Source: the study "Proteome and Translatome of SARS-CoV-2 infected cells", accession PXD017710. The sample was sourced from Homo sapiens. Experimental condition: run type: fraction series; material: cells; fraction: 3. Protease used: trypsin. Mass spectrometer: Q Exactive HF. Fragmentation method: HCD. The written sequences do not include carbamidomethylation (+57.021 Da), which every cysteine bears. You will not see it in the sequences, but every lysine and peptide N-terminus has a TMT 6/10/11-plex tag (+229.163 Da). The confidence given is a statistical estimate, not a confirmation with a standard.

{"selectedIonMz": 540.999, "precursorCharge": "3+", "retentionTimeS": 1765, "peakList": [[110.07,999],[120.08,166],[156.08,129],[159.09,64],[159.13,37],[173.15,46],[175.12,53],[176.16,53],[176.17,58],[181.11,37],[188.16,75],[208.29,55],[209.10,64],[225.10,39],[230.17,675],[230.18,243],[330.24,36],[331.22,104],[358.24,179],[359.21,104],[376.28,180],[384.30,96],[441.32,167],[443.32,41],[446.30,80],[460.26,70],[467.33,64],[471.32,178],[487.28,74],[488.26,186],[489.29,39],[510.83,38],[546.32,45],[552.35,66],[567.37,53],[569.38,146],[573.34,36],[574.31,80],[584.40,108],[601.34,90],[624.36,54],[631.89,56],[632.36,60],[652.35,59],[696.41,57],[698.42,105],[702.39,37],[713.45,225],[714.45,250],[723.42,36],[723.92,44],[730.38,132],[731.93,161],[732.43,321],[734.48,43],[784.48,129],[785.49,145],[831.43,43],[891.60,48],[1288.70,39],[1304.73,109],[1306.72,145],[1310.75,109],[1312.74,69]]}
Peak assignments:
y(1): 376.28
y(4): 891.60
y(4) 2+: 446.30
y(5) 2+: 510.83
y(6) 2+: 567.37
y(7) 2+: 631.89
b(1): 359.21
b(2): 488.26
b(3): 601.34
b(4): 730.38
b(5): 831.43
a(1): 331.22
a(2): 460.26
a(3): 573.34
a(4): 702.39
whole tag: 230.17
Putative peptide: EELETGKK, 0.99
Modifications: only the fixed ones
Chemical formula: C63[13C]12H128N13[15N]3O22
Share of listed intensity explained: 26%
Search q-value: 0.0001
Protein: Eukaryotic translation initiation factor 5B (EIF5B, O60841)
Taxon: Homo sapiens
Residues the ladder does not order: G6-K7